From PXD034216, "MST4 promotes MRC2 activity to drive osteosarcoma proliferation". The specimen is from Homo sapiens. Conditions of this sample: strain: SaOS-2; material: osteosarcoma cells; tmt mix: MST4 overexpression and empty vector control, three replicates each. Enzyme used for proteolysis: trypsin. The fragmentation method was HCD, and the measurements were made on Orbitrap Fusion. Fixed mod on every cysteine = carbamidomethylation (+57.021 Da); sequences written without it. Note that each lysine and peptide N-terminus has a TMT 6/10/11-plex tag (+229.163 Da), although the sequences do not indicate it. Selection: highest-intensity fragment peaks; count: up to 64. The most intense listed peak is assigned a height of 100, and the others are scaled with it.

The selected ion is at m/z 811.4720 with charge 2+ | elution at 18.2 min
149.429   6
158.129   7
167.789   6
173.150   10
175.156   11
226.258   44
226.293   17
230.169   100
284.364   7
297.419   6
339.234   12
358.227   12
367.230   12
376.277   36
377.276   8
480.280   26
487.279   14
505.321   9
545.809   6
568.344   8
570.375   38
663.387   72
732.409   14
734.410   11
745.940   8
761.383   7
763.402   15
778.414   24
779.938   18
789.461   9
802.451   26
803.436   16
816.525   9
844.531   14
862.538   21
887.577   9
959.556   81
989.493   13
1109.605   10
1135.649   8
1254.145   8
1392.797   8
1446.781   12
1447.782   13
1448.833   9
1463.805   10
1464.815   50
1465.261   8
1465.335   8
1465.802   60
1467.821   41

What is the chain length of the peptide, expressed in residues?
8 residues in total.

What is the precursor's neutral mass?
Take the m/z, subtract 1.00728, multiply what remains by 2, and you get 1620.929 Da.

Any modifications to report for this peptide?
Modifications to report: none.

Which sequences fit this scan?
1. QEKDGTEK, 98%

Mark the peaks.
230.169,intact tag
959.556,b4
663.387,y4
376.277,y1
802.451,p-H2O++
480.280,b4++
778.414,y5
844.531,b3
487.279,b2
358.227,b1
816.525,a3
505.321,y2
568.344,y6++
761.383,y5-NH3

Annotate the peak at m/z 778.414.
The ion observed at m/z 778.414 is y5. It represents the last 5 residues (DGTEK), charge 1+.

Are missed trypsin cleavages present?
After K3; 1 in total.